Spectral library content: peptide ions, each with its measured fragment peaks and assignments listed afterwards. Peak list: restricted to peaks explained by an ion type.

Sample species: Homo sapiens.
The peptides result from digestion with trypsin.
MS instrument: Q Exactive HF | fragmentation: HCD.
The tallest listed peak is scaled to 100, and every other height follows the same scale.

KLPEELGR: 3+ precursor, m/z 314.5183
```text
102.056 (int. 47) immonium E
158.092 (int. 23) y1-NH3
175.119 (int. 39) y1
199.108 (int. 27) PE-CO internal
215.114 (int. 25) y2-NH3
224.176 (int. 21) b2-H2O
227.103 (int. 33) PE internal
232.140 (int. 100) y2
242.187 (int. 6) b2
322.211 (int. 5) b3-NH3
328.201 (int. 4) y3-NH3
338.135 (int. 8) PEE-H2O internal
339.237 (int. 5) b3
345.225 (int. 55) y3
356.145 (int. 27) PEE internal
456.255 (int. 16) y4-H2O
468.281 (int. 5) b4
474.267 (int. 7) y4
```
Chance of being right: 99%